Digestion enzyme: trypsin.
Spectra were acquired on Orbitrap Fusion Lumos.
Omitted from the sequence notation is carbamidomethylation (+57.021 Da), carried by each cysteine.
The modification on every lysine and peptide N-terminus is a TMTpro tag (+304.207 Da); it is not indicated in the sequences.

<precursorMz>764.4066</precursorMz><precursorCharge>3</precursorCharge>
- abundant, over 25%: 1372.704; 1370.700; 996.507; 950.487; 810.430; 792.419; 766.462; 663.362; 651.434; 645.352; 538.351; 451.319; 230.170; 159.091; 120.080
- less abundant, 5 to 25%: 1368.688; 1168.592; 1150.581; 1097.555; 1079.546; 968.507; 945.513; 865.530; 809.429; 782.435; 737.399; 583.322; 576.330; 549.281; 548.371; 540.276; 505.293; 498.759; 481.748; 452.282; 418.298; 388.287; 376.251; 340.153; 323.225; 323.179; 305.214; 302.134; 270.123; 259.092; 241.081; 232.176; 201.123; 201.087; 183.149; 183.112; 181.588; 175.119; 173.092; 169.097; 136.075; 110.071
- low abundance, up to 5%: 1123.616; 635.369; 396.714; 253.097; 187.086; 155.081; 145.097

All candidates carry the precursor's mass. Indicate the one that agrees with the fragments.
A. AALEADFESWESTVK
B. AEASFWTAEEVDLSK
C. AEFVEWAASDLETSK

B, namely AEASFWTAEEVDLSK. b and y ions matched: 3 for A, 14 for B and 4 for C.

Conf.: secure
Peak labels: b5 at 810.430; y1 at 451.319; y2 at 538.351; b4 at 663.362; imm. W at 159.091; imm. F at 120.080; y4 at 766.462; b4-H2O at 645.352; b5-H2O at 792.419; y3 at 651.434; b6 at 996.507; b3 at 576.330; whole tag at 305.214; a5 at 782.435; b8-H2O at 1150.581; b1 at 376.251; b7 at 1097.555; int. TA at 173.092; b2 at 505.293; int. EA at 201.087; int. EE at 259.092; a6 at 968.507; y5 at 865.530; int. TAE at 302.134; int. EE-H2O at 241.081; b7-H2O at 1079.546; int. LS-H2O at 183.112; int. LS at 201.123; b8 at 1168.592; y7 at 1123.616; a4 at 635.369; int. TA-CO at 145.097; int. TA-H2O at 155.081